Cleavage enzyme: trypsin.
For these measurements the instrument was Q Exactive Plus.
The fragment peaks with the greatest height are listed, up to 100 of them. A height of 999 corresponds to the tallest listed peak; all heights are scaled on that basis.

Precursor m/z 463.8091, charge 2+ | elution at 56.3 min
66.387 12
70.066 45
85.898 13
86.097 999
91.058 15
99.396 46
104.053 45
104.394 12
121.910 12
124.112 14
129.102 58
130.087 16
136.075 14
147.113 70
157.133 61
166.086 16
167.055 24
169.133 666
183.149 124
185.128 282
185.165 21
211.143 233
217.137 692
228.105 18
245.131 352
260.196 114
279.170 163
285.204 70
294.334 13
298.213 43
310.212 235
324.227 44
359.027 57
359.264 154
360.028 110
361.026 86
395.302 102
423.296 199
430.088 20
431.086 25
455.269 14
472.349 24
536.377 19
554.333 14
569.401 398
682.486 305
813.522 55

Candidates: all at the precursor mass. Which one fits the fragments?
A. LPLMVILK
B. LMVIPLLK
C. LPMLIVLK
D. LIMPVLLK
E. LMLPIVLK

E
How many b and y ions does each candidate match? 8 for A, 6 for B, 7 for C, 8 for D and 10 for E.

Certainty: high, 99%
Interpreted peaks: y1 at 147.113 | y2 at 260.196 | y3 at 359.264 | y4 at 472.349 | y5 at 569.401 | y5^2 at 285.204 | y6 at 682.486 | y7 at 813.522 | b2 at 245.131 | b4 at 455.269 | y1-H2O at 129.102 | y1-NH3 at 130.087 | a2 at 217.137 | int(LP-CO) at 183.149 | int(LP) at 211.143 | int(PIV) at 310.212 | int(LPI) at 324.227 | int(LPIV) at 423.296 | imm P at 70.066 | imm L/I at 86.097 | imm M at 104.053